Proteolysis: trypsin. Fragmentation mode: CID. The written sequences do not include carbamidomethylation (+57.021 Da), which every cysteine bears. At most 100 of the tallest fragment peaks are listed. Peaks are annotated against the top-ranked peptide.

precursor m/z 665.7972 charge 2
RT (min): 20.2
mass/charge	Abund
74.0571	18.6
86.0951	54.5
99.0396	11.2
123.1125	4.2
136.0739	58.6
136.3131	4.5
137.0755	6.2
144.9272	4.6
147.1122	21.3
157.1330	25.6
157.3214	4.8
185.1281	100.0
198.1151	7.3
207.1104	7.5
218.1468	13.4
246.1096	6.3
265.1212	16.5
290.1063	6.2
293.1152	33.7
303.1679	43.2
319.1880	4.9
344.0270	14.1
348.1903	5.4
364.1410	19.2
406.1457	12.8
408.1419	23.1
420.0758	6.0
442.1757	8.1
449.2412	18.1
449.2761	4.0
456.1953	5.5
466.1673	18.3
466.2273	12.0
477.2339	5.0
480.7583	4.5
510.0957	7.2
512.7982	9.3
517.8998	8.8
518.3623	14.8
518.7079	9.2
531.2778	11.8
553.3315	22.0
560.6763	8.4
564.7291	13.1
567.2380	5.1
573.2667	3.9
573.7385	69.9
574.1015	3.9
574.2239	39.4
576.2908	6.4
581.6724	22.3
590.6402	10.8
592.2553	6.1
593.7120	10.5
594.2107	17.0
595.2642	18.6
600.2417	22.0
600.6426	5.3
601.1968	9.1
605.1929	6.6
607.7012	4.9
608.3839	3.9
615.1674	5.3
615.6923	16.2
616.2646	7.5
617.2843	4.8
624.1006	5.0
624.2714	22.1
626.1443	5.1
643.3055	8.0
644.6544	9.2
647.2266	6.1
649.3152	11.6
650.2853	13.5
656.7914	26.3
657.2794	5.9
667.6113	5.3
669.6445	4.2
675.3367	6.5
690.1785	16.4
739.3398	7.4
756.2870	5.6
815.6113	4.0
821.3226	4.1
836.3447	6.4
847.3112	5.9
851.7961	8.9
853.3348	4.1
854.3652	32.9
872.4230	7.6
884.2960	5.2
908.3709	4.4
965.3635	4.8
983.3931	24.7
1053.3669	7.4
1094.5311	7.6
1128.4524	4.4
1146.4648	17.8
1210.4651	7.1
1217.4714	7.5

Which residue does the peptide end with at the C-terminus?
It is lysine (K).

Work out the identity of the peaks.
147.1122: y1 | 218.1468: y2 | 466.2273: y4 | 595.2642: y5 | 739.3398: y7 | 854.3652: y8 | 983.3931: y9 | 1146.4648: y10 | 573.7385: y10++ | 185.1281: b2 | 348.1903: b3 | 477.2339: b4 | 592.2553: b5 | 531.2778: y5-CH4SO | 836.3447: y8-H2O | 1128.4524: y10-H2O | 564.7291: y10-H2O++ | 600.2417: y11-H2O++ | 157.1330: a2 | 449.2412: a4 | 656.7914: precursor-H2O++ | 657.2794: precursor-NH3++ | 86.0951: Imm-L/I | 136.0739: Imm-Y | 137.0755: Imm-Y isotope

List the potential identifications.
IAYEDGSEM(ox)TAK, probability 0.99

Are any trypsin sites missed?
The peptide contains none.